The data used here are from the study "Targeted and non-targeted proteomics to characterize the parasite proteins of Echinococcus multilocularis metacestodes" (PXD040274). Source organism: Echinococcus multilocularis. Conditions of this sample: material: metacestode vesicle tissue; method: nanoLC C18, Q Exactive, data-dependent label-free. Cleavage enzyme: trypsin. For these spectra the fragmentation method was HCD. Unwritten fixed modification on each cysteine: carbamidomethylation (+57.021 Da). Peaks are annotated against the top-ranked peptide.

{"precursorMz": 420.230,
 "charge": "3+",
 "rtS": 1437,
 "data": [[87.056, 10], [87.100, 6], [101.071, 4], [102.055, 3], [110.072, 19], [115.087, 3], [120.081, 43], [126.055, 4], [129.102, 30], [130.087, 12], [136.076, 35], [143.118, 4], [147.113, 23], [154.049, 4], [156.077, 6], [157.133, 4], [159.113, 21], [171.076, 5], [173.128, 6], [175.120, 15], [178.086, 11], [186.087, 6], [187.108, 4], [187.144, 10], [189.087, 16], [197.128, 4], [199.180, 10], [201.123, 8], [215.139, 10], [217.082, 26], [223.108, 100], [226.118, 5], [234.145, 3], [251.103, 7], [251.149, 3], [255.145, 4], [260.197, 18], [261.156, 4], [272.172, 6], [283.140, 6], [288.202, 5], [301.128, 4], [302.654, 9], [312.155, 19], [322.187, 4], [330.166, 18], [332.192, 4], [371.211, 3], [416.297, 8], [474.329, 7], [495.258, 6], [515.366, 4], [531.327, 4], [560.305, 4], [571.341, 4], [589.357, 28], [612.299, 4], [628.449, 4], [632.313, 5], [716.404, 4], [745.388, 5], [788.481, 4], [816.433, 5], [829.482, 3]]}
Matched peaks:
* 147.113 = y1 +K
* 261.156 = y2 +N
* 332.192 = y3 +A
* 495.258 = y4 +Y
* 632.313 = y5 +H
* 816.433 = y7 +AL
* 201.123 = b2 +IS
* 330.166 = b3 +E
* 129.102 = y1-H2O
* 130.087 = y1-NH3
* 312.155 = b3-H2O
* 173.128 = a2
* 322.187 = internal ALH
* 87.056 = immonium N
* 102.055 = immonium E
* 110.072 = immonium H
* 136.076 = immonium Y
Peptide call: ISELALHYANK 0.99
Modifications: none
Elemental formula: C57H91N15O17
Explained intensity: 31%
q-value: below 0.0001
Neutral mass: 1257.668 Da
Stretches of unproven order: I1-S2, A5-L6